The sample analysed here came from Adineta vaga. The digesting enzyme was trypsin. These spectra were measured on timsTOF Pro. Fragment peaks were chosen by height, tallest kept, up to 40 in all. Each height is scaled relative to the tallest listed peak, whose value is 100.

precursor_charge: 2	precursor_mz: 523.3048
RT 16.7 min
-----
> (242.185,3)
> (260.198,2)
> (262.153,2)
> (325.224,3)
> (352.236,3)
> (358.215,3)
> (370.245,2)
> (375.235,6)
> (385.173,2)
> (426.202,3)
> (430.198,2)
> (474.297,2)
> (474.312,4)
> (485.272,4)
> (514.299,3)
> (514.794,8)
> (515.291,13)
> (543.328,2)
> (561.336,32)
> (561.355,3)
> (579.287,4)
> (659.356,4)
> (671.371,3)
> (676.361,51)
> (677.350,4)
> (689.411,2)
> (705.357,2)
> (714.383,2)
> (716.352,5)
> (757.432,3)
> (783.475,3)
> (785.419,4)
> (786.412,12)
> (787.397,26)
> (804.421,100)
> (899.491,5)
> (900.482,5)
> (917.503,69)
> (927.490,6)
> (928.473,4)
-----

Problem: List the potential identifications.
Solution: KLQDSVLSR [0.99]

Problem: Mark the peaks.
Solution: 242.185 b2 | 262.153 y2 | 352.236 b3-H2O | 370.245 b3 | 375.235 y3 | 485.272 b4 | 514.299 p-H2O^2+ | 514.794 p-NH3^2+ | 543.328 y5-H2O | 561.336 y5 | 671.371 b6 | 676.361 y6 | 786.412 y7-H2O | 787.397 y7-NH3 | 804.421 y7 | 899.491 y8-H2O | 900.482 y8-NH3 | 917.503 y8

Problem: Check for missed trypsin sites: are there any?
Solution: 1 missed, following K1.

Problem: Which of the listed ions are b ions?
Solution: b2, b3, b4 and b6.

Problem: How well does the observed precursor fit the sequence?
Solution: m/z calculated: 523.3037. Resulting error: +2.2 ppm.

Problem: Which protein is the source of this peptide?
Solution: Golgi phosphoprotein 3 (IZO911_LOCUS34871, A0A818LU64, Adineta steineri), residues 214 to 222; the same sequence is also encoded elsewhere (other genes: 4).